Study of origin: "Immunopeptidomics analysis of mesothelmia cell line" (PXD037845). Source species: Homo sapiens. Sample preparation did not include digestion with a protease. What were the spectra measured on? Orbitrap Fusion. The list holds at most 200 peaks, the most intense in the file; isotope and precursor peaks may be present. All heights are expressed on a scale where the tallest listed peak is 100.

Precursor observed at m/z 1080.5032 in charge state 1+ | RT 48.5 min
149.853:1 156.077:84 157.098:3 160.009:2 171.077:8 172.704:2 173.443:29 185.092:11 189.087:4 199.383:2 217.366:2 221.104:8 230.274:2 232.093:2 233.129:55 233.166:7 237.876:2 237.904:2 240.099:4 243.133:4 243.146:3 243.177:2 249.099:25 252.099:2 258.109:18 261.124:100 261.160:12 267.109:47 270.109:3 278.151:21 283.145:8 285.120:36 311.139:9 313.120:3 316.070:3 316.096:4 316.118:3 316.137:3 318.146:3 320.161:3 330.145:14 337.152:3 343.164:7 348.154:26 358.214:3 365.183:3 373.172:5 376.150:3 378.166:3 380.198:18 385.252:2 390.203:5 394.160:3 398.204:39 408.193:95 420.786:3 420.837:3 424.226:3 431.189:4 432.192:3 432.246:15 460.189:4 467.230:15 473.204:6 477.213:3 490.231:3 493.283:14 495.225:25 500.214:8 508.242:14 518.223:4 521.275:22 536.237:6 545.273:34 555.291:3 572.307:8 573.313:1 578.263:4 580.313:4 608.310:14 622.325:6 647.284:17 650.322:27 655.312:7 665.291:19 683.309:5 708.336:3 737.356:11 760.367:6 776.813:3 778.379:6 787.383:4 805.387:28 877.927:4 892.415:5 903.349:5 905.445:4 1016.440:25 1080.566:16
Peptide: STSPYFLEH [99%]
PTMs: none
Molecular formula: C50H69N11O16
Precursor mass error: +3.3 ppm
Explained intensity: 48%
Protein: Tetraspanin-7 (TSPAN7, P41732)
Precursor neutral mass: 1079.496 Da
Annotation: y1 (156.077), b2 (189.087), y2-H2O (267.109), y2 (285.120), int(SPY-H2O) (330.145), int(SPY) (348.154), b4 (373.172), int(FLE) (390.203), y3 (398.204), int(PYF) (408.193), int(YFL) (424.226), int(SPYF) (495.225), a5 (508.242), b5-H2O (518.223), int(PYFL) (521.275), b5 (536.237), y4 (545.273), int(PYFLE) (650.322), a6 (655.312), b6-H2O (665.291), b6 (683.309), y5 (708.336), b7-H2O (778.379), y6-H2O (787.383), y6 (805.387), y7 (892.415)